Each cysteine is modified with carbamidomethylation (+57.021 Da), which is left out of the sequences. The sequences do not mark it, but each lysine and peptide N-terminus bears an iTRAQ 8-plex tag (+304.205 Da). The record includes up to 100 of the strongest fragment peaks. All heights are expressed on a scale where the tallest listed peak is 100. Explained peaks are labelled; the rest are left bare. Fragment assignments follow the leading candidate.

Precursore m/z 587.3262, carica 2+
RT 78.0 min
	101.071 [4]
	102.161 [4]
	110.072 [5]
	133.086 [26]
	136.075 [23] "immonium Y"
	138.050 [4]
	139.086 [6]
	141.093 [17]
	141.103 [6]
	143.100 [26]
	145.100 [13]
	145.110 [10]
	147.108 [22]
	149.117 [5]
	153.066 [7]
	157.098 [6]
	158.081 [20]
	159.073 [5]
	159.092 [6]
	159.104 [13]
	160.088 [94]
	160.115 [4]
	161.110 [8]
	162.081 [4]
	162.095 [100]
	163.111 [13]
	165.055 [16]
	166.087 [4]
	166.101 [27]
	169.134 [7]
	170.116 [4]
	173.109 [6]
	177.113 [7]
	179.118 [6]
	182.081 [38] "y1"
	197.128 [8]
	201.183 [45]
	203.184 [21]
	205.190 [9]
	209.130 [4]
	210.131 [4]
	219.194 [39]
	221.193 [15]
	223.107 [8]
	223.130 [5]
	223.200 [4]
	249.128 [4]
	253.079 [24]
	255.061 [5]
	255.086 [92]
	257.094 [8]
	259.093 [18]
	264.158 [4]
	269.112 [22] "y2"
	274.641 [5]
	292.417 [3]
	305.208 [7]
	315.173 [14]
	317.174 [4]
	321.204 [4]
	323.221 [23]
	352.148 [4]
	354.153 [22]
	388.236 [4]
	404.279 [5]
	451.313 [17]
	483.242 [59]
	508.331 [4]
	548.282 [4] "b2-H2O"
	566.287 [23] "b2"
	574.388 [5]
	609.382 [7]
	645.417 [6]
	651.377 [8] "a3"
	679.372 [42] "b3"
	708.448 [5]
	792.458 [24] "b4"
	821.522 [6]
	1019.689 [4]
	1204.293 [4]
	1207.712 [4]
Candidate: TCLLISY (confidence 0.95)
Modifications: only the fixed ones | Precursor error: -3.4 ppm | Cleavages seen: 5 of 6 | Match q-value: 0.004 | Precursor neutral mass: 1172.638 Da | Specificity: one end was not made by the enzyme | Order not fixed by the main ion series: T1-C2

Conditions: Organism(s): Homo sapiens. Experimental condition: material: uterosacral ligament connective tissue. Digestion protease: trypsin. Recorded on Q Exactive.